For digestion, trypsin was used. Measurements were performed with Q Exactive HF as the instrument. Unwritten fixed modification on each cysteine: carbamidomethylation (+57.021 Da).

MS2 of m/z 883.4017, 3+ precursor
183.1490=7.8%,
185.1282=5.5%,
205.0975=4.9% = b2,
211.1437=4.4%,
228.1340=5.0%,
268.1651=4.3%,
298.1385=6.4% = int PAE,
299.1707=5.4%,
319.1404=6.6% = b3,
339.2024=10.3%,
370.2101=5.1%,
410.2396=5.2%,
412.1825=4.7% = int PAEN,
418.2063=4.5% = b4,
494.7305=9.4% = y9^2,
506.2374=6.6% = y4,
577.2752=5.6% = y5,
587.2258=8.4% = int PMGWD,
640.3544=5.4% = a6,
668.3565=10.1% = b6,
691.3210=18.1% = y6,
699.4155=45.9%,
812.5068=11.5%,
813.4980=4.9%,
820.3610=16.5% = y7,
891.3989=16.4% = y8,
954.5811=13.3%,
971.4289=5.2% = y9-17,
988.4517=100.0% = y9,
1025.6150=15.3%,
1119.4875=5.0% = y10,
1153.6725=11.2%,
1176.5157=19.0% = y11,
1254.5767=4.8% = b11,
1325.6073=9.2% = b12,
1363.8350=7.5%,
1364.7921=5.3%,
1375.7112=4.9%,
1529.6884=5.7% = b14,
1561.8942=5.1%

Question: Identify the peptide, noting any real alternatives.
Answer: GFNVLHPMGWDAFGMPAENAAMER
Probability: 99%

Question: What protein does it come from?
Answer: Leucine--tRNA ligase (leuS, A0A1I7NSD5, Hyphomicrobium facile), residues 71 to 94 (other genes whose proteins hold it: 1).